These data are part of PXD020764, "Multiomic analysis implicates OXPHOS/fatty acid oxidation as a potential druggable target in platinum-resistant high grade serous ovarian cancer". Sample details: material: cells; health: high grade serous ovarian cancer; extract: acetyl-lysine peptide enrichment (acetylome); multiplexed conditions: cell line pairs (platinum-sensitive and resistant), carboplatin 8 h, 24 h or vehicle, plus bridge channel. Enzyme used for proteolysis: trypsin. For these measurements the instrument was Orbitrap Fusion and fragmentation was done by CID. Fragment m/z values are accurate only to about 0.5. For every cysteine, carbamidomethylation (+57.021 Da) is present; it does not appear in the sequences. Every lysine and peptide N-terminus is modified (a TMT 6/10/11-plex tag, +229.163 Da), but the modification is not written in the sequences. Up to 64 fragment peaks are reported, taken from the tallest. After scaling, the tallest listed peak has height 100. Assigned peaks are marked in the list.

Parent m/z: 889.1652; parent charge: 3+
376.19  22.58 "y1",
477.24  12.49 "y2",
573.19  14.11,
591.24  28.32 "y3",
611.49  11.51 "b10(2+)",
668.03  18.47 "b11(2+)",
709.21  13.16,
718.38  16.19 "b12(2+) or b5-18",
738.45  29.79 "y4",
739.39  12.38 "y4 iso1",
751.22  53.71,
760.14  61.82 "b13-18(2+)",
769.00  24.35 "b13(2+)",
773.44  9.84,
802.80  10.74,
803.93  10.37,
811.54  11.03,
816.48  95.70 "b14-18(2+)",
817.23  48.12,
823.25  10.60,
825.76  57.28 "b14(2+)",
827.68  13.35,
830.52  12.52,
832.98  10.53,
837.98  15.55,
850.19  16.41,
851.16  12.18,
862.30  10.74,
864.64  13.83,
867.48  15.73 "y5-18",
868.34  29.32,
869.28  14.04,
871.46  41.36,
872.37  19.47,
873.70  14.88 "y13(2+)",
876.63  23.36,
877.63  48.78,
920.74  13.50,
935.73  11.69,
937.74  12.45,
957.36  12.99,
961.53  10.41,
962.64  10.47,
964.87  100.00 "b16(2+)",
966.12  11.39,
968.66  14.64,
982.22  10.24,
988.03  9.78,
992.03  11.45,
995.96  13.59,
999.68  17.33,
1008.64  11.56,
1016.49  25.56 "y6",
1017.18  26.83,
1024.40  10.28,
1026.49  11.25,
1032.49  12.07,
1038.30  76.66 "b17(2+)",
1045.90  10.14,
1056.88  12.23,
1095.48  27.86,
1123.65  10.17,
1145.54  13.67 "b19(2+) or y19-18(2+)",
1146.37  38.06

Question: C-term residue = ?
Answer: Lysine, symbol K.

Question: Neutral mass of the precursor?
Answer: The value is 2664.474 Da, the product of (m/z − 1.00728) and 3.

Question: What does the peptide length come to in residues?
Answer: 20 residues in total.

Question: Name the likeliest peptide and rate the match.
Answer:
1. QLGAHSPSTLLTTLMFFNTK | 0.99

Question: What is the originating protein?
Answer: Transcriptional regulator QRICH1 (QRICH1, Q2TAL8), residues 613 to 632.

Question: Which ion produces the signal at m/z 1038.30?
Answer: At m/z 1038.30 the ion is b17(2+), which denotes the first 17 residues (QLGAHSPSTLLTTLMFF), charge 2+.